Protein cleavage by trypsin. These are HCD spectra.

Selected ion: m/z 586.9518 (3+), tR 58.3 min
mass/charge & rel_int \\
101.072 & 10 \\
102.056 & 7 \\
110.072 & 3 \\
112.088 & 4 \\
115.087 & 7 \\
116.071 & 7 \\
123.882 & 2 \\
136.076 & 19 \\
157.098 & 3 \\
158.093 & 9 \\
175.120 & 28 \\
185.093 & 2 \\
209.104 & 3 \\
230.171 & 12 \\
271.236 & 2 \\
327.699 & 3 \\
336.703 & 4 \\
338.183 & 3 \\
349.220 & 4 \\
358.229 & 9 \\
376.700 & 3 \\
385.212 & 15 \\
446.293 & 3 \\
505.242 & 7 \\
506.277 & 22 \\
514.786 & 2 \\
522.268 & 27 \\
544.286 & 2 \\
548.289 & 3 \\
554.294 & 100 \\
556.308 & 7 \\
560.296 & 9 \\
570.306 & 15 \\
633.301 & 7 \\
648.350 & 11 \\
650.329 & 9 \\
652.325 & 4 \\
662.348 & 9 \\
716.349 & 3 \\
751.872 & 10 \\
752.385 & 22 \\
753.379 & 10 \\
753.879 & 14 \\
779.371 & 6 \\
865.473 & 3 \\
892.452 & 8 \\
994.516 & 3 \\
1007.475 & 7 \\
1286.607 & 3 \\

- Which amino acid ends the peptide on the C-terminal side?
  R, arginine.

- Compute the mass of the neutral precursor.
  1757.834 Da, from (m/z − 1.00728) × 3.

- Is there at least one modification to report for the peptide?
  Yes. Reportable: a TMT 6/10/11-plex tag on the N-terminus and phosphorylation on S3.

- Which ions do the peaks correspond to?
  175.120 y1, 338.183 y2, 522.268 y4, 650.329 y5, 779.371 y6, 892.452 y7, 1007.475 y8, 358.229 b1, 158.093 y1-17, 505.242 y4-17, 633.301 y5-17, 652.325 y11-98^2+, 327.699 b4-98^2+, 385.212 b5-98^2+, 506.277 b7-98^2+, 570.306 b8-98^2+, 662.348 b10-98^2+, 554.294 parent-98^3+, 157.098 internal PS-28, 185.093 internal PS, 101.072 imm(Q), 102.056 imm(E), 112.088 imm(R-17), 136.076 imm(Y), 230.171 whole tag

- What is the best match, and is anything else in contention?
  [+229.1629]-QAS[+79.9663]RDLEQPSYR, 99%

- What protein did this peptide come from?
  Tight junction protein 1 (Tjp1, P39447), residues 1049 to 1060.

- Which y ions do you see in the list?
  y1, y2, y4, y5, y6, y7 and y8.

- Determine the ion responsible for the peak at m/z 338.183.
  m/z 338.183 is due to y2, that is, the last 2 residues (YR), charge 1+.